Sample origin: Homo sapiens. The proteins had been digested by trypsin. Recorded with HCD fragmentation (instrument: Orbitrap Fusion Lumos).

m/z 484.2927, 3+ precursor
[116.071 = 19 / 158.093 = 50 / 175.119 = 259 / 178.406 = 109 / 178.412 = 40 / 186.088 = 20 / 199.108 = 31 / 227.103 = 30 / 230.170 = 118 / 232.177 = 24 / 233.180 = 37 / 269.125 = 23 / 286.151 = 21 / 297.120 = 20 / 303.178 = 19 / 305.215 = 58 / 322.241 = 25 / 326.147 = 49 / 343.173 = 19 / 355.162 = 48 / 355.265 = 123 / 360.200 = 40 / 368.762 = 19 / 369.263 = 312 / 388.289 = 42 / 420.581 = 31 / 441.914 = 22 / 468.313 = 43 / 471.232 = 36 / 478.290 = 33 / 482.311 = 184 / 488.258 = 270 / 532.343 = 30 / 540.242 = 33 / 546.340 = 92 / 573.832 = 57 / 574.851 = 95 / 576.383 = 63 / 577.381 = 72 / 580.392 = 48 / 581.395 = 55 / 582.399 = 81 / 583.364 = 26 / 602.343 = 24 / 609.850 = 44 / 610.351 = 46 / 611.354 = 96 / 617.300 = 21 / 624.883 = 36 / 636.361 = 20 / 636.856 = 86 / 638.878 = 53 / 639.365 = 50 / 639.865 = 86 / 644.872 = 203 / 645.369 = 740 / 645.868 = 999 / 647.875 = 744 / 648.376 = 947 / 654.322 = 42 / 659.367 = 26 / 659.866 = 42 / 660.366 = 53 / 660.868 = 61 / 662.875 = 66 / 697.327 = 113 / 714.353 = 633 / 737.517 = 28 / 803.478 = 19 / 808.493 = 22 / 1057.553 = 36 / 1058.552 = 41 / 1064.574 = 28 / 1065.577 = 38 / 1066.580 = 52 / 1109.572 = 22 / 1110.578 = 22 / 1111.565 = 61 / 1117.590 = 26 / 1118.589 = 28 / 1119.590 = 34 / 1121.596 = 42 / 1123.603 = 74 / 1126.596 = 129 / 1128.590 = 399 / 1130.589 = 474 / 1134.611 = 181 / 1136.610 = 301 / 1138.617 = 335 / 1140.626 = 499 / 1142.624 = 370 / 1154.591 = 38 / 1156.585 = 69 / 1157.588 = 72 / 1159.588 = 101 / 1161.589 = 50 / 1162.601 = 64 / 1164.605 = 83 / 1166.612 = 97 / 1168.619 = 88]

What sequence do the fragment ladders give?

The uncharged mass of the precursor at m/z 484.2927 (3+) is 1449.856 Da.

The y series goes from the C-terminus, and its starting value is water plus a proton (19.018):
y1 175.119: +156.101 = R
y2 303.178: +128.059 = Q
y3 360.200: +57.022 = G
y4 488.258: +128.058 = Q
y5 617.300: +129.042 = E
y6 714.353: +97.053 = P
Step from the final y ion to the whole peptide (MH+): 736.51 = K(+304.21) with the terminal +304.21

With a calculated mass of 1449.855 Da, (tmtpro)-K(tmtpro)PEQGQR is the matched peptide.

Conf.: confident
Fragment matches: 158.093: y1-NH3+, 175.119: y1+, 286.151: y2-NH3+, 303.178: y2+, 305.215: tag ion, 343.173: y3-NH3+, 360.200: y3+, 369.263: b1++, 471.232: y4-NH3+, 478.290: p-H2O+++, 482.311: b3++, 488.258: y4+, 546.340: b4++, 574.851: b5++, 617.300: y5+, 638.878: b6++, 697.327: y6-NH3+, 714.353: y6+, 737.517: b1+